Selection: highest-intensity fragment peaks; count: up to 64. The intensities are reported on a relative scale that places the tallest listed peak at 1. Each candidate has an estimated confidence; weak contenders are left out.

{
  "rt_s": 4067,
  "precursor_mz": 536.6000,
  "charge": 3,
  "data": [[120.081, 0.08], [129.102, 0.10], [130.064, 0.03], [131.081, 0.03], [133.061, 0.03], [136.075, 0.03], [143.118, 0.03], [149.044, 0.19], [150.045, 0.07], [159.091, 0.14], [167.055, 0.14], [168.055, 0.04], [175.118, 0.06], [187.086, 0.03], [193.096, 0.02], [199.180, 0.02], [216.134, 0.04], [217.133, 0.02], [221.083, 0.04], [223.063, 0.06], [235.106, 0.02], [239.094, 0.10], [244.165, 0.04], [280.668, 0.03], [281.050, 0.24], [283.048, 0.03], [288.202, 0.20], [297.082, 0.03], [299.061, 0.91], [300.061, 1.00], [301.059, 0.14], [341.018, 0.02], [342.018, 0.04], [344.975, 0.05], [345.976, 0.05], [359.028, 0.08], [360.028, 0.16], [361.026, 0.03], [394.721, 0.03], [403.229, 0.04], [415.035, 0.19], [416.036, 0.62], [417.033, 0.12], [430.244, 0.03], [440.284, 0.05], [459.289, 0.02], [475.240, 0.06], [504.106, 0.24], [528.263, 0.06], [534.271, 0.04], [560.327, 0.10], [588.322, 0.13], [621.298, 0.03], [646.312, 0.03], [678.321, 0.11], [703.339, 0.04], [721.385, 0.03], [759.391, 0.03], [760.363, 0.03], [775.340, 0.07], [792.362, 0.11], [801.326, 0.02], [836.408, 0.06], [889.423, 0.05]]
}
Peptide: [Carbamidomethyl]-TDKPFGINGSMDLR
ID confidence: 35%
Next best: none
Measured neutral mass: 1606.778 Da
Fragment annotation: y2 (288.202), y7 (792.362), y6 (678.321), imm. F (120.081), y7-NH3 (775.340), y1 (175.118), y4 (534.271), b6 (703.339), y3 (403.229), b5 (646.312), y5 (621.298), a1 (131.081)

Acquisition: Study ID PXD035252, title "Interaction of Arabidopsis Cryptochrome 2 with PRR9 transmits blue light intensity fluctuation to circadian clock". Taxonomy: Arabidopsis thaliana. Sample details: genotype: PRR9:PRR9-GFP transgenic; material: seedlings; treatment: blue light 40 µmol m-2 s-1; time: 5 h blue light from ZT0 (ZT5); medium: MS medium with 3% sucrose; extract: GFP-Trap immunoprecipitation of PRR9-GFP, on-bead trypsin digest. The enzyme used for digestion was trypsin. The spectra come from Orbitrap Fusion Lumos, and fragmentation was by HCD.